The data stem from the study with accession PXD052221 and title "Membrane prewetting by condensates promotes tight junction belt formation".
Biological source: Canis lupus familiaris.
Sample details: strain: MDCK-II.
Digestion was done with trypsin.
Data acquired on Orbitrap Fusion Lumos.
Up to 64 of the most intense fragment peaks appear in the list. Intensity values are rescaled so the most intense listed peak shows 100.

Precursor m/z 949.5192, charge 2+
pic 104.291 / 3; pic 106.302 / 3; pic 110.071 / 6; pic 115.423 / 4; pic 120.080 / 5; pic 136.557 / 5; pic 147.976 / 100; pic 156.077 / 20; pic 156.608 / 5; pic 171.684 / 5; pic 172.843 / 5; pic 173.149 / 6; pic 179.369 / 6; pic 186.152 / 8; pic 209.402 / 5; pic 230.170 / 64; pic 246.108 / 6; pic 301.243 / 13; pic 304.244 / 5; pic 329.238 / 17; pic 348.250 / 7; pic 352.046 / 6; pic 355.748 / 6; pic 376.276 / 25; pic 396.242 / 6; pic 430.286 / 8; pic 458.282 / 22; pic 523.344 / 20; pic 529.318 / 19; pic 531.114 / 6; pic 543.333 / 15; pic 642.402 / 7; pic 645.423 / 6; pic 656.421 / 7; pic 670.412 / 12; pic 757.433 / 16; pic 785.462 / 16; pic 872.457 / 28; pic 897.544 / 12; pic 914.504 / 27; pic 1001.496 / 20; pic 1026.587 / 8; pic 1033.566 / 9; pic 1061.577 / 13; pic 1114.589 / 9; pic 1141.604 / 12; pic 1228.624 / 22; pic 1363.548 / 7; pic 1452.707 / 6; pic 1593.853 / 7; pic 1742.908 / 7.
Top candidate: [TMT6plex]-VEALN[Deamidated]DEINFFK[TMT6plex] (near certain)
Mods: a TMT 6/10/11-plex tag on the N-terminus, deamidation on N5 and a TMT 6/10/11-plex tag on K12
Calculated mass: 1897.0239 Da
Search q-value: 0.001
Protein match: Keratin, type II cytoskeletal 7 (KRT86, A0A8I3PV96)
Location: 215-226
Measured neutral mass: 1897.024 Da
Order not fixed by the main ion series: none
Peak identities: y1 at 376.276; y2 at 523.344; y3 at 670.412; y5 at 897.544; y6 at 1026.587; y7 at 1141.604; b1 at 329.238; b2 at 458.282; b3 at 529.318; b4 at 642.402; b5 at 757.433; b6 at 872.457; b7 at 1001.496; b8 at 1114.589; b9 at 1228.624; a1 at 301.243; a2 at 430.286; immonium F at 120.080; whole tag at 230.170